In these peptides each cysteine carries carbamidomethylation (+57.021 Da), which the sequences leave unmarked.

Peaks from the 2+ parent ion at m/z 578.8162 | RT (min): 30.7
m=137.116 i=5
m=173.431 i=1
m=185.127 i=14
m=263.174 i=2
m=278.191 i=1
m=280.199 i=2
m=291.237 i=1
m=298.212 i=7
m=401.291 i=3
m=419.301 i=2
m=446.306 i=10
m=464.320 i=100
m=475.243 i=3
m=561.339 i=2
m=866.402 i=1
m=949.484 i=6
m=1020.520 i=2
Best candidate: K[Label:13C(6)15N(2)]APTTDEDK[Label:13C(6)15N(2)]K[Label:13C(6)15N(2)]
Est. probability: 0.80
Close rivals: none
Measured neutral mass: 1155.618 Da
Explained peaks:
| m/z | ion |
|---|---|
| 137.116 | y1-H2O |
| 291.237 | y2 |
| 475.243 | y8^2 |
| 866.402 | b8 |
| 949.484 | y8 |
| 1020.520 | y9 |

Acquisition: Sample from Homo sapiens. Sample conditions: strain: HEK293T; material: cells; extract: FLAG pull-down of PP7-tagged RNA. The proteins were cleaved with trypsin. The peptide ions were fragmented by HCD; the mass spectrometer was Orbitrap Fusion.